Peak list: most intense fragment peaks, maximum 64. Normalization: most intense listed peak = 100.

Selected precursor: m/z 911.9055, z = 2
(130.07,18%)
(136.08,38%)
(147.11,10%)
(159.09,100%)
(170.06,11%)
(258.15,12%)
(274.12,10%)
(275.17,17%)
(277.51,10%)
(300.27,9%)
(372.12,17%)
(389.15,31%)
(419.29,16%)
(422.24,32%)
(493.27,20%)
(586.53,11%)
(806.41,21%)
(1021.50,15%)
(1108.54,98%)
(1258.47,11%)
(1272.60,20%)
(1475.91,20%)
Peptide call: WSDYYSSQGQQAFQK 0.99
Bond coverage: 9 of 14
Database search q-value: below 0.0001
Protein: Uncharacterized protein (NVIE_022030, A0A060HIR4)
Residues: 106-120
Organism: Nitrososphaera viennensis
Observed mass: 1821.796 Da
Order not fixed by the main ion series: W1-S2, S7-Q8, G9-Q11
Annotation:
immonium W 159.09
y10 1108.54
immonium Y 136.08
y3 422.24
b3 389.15
y7 806.41
y4 493.27
y2 275.17
y9 1021.50
y2-NH3 258.15
b2 274.12
y1 147.11

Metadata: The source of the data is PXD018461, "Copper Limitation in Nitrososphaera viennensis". The sample analysed here came from Nitrososphaera viennensis EN76. The sample: strain: EN76; material: cells; treatment: copper limitation (TETA chelator); time: 13 days; extract: TRIzol protein extract. Digestion of the proteins employed trypsin. Source instrument: Q Exactive Plus. Processing: isotope clusters collapsed and converted to charge 1; other peaks left as measured.